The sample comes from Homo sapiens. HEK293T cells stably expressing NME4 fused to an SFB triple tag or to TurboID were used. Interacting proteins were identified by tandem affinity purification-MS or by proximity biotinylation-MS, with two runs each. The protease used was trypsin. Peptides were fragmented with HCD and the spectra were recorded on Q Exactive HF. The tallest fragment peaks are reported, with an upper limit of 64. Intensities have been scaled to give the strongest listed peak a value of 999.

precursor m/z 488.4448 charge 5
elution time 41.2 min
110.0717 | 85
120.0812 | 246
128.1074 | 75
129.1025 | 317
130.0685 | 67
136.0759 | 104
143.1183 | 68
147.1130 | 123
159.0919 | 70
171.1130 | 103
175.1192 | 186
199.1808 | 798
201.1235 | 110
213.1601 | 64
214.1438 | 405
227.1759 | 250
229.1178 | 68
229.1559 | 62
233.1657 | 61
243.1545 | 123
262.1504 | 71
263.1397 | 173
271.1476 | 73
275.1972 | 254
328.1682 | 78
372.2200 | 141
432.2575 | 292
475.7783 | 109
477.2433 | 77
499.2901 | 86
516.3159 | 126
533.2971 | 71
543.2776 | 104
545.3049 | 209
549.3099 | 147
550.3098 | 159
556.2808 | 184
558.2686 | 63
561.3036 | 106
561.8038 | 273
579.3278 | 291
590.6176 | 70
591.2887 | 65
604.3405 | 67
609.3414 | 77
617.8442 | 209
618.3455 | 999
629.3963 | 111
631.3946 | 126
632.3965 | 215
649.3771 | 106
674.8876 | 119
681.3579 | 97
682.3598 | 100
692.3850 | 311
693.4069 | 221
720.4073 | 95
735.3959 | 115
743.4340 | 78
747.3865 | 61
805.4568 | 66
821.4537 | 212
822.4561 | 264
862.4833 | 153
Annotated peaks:
y1: 175.12
y5: 604.34
y15(3+): 558.27
y16(3+): 590.62
b2: 271.15
b3: 328.17
b5: 556.28
a2: 243.15
imm H: 110.07
imm Y: 136.08
Rank 1: [Delta:H(2)C(2)]-IMGLDLPDGGHLTHGYMSDVKR - 0.40
Precursor neutral mass: 2437.188 Da